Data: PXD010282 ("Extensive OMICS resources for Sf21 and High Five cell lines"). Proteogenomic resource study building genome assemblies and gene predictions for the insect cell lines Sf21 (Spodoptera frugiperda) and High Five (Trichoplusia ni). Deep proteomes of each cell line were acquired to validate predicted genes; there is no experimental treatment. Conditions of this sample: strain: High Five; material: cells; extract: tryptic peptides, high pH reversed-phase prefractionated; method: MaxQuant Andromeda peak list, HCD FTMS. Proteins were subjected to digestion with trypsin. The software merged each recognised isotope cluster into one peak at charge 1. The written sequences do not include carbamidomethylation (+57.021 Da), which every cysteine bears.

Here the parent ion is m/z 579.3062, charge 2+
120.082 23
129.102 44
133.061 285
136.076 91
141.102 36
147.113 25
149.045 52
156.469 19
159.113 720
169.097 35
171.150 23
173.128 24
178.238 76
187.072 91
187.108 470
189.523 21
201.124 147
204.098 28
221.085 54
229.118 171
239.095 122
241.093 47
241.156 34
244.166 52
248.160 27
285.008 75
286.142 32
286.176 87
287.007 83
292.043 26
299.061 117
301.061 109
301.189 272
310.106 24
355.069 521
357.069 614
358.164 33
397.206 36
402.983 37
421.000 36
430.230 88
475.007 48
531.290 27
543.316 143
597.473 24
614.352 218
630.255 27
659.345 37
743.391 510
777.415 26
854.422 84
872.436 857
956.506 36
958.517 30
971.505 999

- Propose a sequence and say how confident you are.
  SVVEEALEGPK (99%)

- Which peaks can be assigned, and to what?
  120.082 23 n/a
129.102 44 y1-H2O
133.061 285 n/a
136.076 91 n/a
141.102 36 n/a
147.113 25 y1
149.045 52 n/a
156.469 19 n/a
159.113 720 a2
169.097 35 b2-H2O
171.150 23 n/a
173.128 24 n/a
178.238 76 n/a
187.072 91 internal-EG
187.108 470 b2
189.523 21 n/a
201.124 147 internal-VE-CO
204.098 28 n/a
221.085 54 n/a
229.118 171 internal-VE
239.095 122 n/a
241.093 47 n/a
241.156 34 n/a
244.166 52 y2
248.160 27 n/a
285.008 75 n/a
286.142 32 n/a
286.176 87 b3
287.007 83 n/a
292.043 26 n/a
299.061 117 n/a
301.061 109 n/a
301.189 272 y3
310.106 24 n/a
355.069 521 n/a
357.069 614 n/a
358.164 33 internal-VEE
397.206 36 b4-H2O
402.983 37 n/a
421.000 36 n/a
430.230 88 y4
475.007 48 n/a
531.290 27 n/a
543.316 143 y5
597.473 24 n/a
614.352 218 y6
630.255 27 n/a
659.345 37 n/a
743.391 510 y7
777.415 26 n/a
854.422 84 y8-H2O
872.436 857 y8
956.506 36 n/a
958.517 30 n/a
971.505 999 y9